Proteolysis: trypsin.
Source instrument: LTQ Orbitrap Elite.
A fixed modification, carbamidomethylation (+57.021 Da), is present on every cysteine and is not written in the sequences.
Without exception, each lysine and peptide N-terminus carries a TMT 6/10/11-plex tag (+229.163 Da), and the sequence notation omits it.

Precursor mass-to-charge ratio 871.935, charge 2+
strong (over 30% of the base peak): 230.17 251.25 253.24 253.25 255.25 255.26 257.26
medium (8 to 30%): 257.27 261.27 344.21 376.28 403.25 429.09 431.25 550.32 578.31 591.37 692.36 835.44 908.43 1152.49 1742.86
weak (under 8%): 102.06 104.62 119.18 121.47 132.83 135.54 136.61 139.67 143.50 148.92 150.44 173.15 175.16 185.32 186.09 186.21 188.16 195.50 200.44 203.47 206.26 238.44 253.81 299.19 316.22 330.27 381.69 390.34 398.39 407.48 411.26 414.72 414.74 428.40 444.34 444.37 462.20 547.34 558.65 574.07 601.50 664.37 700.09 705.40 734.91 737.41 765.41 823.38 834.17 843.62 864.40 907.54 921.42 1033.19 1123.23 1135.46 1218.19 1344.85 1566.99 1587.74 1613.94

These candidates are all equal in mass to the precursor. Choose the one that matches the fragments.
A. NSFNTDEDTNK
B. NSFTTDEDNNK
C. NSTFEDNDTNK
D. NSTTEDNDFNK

A
b and y ions with a match: 9 for A, 4 for B, 5 for C and 3 for D.

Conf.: confident, 99%
Peak assignments: {"230.17": "whole tag", "431.25": "b2", "344.21": "b1", "1742.86": "precursor", "591.37": "y3", "908.43": "b6", "692.36": "b4", "403.25": "a2", "1152.49": "b8", "376.28": "y1", "578.31": "b3", "835.44": "y5", "550.32": "a3", "316.22": "a1", "664.37": "a4"}